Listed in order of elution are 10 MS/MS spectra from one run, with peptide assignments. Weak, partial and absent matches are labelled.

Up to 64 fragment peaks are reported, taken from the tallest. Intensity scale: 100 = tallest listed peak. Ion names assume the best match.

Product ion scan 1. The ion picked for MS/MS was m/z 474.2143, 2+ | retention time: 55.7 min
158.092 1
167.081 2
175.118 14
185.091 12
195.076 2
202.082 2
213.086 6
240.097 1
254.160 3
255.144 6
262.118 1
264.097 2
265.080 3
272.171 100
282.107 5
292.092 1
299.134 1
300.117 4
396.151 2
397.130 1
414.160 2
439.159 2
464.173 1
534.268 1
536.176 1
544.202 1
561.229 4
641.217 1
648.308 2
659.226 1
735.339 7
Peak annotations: 175.118 (y1 +R); 272.171 (y2 +P); 534.268 (y4 +FD); 648.308 (y5 +N); 735.339 (y6 +S); 213.086 (b2 +DP); 300.117 (b3 +S); 414.160 (b4 +N); 561.229 (b5 +F); 158.092 (y1-17); 254.160 (y2-18); 255.144 (y2-17); 195.076 (b2-18); 282.107 (b3-18); 396.151 (b4-18); 397.130 (b4-17); 544.202 (b5-17); 659.226 (b6-17); 185.091 (a2); 202.082 (int(SN)); 262.118 (int(NF)); 299.134 (int(PSN)); 464.173 (int(SNFD))
Proposed peptide: DPSNFDPR (prob. 99%)
Monoisotopic mass: 946.4145 Da
Explained intensity: 94%
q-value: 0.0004
Residues the ladder does not order: D1-P2

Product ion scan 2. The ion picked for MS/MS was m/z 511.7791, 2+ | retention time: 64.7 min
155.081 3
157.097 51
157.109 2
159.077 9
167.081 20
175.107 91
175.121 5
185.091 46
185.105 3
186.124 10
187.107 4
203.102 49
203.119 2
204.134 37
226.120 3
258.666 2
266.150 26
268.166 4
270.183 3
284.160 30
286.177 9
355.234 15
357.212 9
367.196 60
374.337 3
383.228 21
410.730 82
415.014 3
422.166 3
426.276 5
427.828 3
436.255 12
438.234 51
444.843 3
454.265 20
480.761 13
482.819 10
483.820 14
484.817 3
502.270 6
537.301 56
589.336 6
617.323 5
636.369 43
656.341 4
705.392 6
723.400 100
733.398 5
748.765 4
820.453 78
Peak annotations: 204.134 (y2 +GK); 367.196 (y3 +Y); 438.234 (y4 +A); 537.301 (y5 +V); 636.369 (y6 +V); 723.400 (y7 +S); 820.453 (y8 +P); 410.730 (y8(2+)); 203.102 (b2 +TT); 186.124 (y2-18); 187.107 (y2-17); 705.392 (y7-18); 185.091 (b2-18); 175.107 (a2); 266.150 (int(PSV-18)); 268.166 (int(SVV-18)); 284.160 (int(PSV)); 286.177 (int(SVV)); 357.212 (int(SVVA)); 383.228 (int(PSVV)); 454.265 (int(PSVVA)); 617.323 (int(PSVVAY))
Proposed peptide: TTPSVVAYGK (prob. 98%)
Monoisotopic mass: 1021.5444 Da
Explained intensity: 79%
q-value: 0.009
Residues the ladder does not order: G9-K10

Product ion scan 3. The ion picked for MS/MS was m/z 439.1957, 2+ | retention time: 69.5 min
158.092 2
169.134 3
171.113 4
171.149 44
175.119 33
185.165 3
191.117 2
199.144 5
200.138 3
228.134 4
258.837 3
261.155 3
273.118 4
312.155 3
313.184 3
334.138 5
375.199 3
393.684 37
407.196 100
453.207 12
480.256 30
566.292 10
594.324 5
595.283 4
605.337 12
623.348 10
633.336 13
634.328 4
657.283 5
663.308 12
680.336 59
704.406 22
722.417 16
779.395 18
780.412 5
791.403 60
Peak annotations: no assignments
Proposed peptide: unidentified

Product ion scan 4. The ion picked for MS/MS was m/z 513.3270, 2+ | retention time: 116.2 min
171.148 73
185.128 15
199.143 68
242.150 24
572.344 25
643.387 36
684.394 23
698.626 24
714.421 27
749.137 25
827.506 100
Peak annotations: 572.344 (y5); 643.387 (y6 +A); 714.421 (y7 +A); 827.506 (y8 +L); 199.143 (b2 +VV); 171.148 (a2); 185.128 (int(LA))
Proposed peptide: VVLAAALVNR (prob. 90%)
Monoisotopic mass: 1024.6393 Da
Explained intensity: 78%
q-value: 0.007
Residues the ladder does not order: A6-R10

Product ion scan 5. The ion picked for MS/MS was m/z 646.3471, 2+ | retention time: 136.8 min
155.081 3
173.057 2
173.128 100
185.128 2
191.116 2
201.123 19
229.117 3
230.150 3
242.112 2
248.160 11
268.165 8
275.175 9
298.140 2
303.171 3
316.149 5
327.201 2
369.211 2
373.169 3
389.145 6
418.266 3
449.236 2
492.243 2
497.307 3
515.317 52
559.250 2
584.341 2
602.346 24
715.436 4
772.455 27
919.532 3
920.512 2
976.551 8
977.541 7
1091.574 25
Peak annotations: no assignments
Proposed peptide: unknown

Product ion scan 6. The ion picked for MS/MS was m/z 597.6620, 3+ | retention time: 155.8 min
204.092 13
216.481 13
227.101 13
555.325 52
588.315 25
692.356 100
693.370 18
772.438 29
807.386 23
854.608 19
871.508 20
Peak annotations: 692.356 (y6); 807.386 (y7 +D); 588.315 (b5); 772.438 (b7 +LA); 871.508 (b8 +V); 693.370 (y13-17(2+)); 227.101 (int(PE))
Proposed peptide: KM(ox)LAQLAVLDPETFAK (prob. 90%)
Monoisotopic mass: 1789.9648 Da
Explained intensity: 70%
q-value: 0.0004
Residues the ladder does not order: K1-Q5, L6-A7, P11-K16

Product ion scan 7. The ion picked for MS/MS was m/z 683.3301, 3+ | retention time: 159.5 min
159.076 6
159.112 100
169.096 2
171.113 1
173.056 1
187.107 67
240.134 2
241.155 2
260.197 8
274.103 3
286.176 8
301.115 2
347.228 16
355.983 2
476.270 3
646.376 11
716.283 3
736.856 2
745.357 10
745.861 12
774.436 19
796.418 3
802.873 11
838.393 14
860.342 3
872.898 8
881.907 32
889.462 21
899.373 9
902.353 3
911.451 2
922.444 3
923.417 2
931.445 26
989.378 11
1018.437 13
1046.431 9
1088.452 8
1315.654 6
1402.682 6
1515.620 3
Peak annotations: no assignments
Proposed peptide: unknown

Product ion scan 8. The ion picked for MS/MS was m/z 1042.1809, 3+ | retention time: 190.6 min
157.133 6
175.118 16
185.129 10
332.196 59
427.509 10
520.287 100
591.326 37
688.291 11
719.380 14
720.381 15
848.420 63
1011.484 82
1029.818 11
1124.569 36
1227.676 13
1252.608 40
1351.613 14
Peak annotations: 175.118 (y1 +R); 520.287 (y4 +PTF); 591.326 (y5 +A); 719.380 (y6 +Q); 848.420 (y7 +E); 1011.484 (y8 +Y); 1124.569 (y9 +L); 185.129 (b2 +IA); 332.196 (b3 +F); 157.133 (a2)
Proposed peptide: IAFLFTGQGSQYTNMGRQLYEQAPTFR (prob. 90%)
Monoisotopic mass: 3123.5236 Da
Explained intensity: 79%
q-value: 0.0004
Residues the ladder does not order: I1-A2, L4-Q18, P24-F26

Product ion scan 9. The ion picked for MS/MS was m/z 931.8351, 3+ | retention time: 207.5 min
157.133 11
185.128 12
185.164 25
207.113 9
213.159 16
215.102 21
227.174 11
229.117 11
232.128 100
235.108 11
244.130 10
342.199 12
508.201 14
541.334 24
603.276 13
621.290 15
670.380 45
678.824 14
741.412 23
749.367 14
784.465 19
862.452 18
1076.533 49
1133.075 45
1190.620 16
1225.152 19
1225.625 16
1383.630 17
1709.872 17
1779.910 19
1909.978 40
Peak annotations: 232.128 (y2 +VN); 235.108 (b2 +YA); 508.201 (b5 +GTD); 621.290 (b6 +I); 862.452 (b8 +KL); 1383.630 (b13); 1779.910 (b17); 1076.533 (b20(2+) +EKD); 1133.075 (b21(2+) +I); 1225.152 (b23(2+) +LA); 215.102 (y2-17); 603.276 (b6-18); 207.113 (a2); 157.133 (int(LA-28)); 185.128 (int(LA)); 185.164 (int(VL-28)); 213.159 (int(VL)); 227.174 (int(LL)); 229.117 (int(DI)); 244.130 (int(KD)); 342.199 (int(DIL))
Proposed peptide: YAGTDIKLGGDEYVLLAEKDILAIVN (prob. 90%)
Monoisotopic mass: 2792.4848 Da
Explained intensity: 67%
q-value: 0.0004
Residues the ladder does not order: Y1-A2, G3-D5, K7-L8, G9-Y13, V14-A17, E18-D20, L22-A23, V25-N26

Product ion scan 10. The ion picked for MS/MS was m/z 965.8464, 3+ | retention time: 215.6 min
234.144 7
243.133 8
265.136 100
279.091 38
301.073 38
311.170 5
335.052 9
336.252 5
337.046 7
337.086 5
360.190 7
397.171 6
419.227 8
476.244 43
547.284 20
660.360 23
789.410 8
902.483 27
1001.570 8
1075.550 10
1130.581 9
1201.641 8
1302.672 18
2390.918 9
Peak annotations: 234.144 (y2 +SK); 419.227 (y4 +NA); 476.244 (y5 +G); 547.284 (y6 +A); 660.360 (y7 +L); 789.410 (y8 +E); 902.483 (y9 +L); 1001.570 (y10 +V); 1201.641 (y12 +AE); 1302.672 (y13 +T); 265.136 (y6-18(2+)); 311.170 (b4-18); 243.133 (int(LE))
Proposed peptide: VGATAAVYSAAILEYLTAEVLELAGNASK (prob. 90%)
Monoisotopic mass: 2894.5277 Da
Explained intensity: 66%
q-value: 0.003
Residues the ladder does not order: V1-L16, A18-E19, N26-A27, S28-K29

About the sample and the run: Field populations of the nitrogen-fixing cyanobacterium Trichodesmium were sampled over a diel cycle in the subtropical Atlantic to follow day-night oscillations of the proteome. Colonies were collected in biological triplicate at several time points, and the study asks how photosynthesis and nitrogen fixation can occur together during the day. The sample: organism: Trichodesmium; material: colonies of mixed morphology; setting: open ocean surface, subtropical Atlantic; extract: SDS protein extract, tryptic digest. For digestion, trypsin was used. MS used: Q Exactive HF.